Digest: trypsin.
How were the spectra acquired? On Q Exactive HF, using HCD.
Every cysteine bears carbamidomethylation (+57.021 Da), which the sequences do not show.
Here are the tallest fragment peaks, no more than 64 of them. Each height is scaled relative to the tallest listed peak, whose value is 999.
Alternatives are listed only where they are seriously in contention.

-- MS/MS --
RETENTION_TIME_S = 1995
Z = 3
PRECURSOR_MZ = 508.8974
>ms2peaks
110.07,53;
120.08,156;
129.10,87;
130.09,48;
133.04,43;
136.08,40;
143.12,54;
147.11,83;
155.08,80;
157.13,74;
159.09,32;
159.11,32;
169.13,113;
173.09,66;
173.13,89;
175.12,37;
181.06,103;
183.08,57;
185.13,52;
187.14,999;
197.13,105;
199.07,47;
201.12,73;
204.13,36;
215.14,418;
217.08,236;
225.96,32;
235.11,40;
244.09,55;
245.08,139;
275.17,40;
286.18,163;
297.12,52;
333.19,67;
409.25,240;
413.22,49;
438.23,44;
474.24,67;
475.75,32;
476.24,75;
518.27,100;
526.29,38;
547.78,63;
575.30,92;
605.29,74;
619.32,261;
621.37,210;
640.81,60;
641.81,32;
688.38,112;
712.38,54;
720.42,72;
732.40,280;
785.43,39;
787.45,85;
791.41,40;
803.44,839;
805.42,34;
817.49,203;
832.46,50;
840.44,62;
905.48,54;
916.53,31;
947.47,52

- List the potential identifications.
  DEADFCVIHYAGK
Posterior probability: 99%

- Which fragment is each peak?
  Imm-H: 110.07
Imm-F: 120.08
y1-H2O: 129.10
y1-NH3: 130.09
Imm-C(cam): 133.04
Imm-Y: 136.08
y1: 147.11
y2: 204.13
a2: 217.08
b2: 245.08
y3: 275.17
y4: 438.23
y8(2+): 474.24
y9(2+): 547.78
y5: 575.30
y10(2+): 605.29
y11(2+): 640.81
y6: 688.38
y7: 787.45
y8: 947.47
Likely co-fragmented peptide: TLALTGQWK [z=2] - b2 215.14, b3 286.18, y2 333.19, y4 518.27, y5 619.32, y6 732.40, y7 803.44, y8 916.53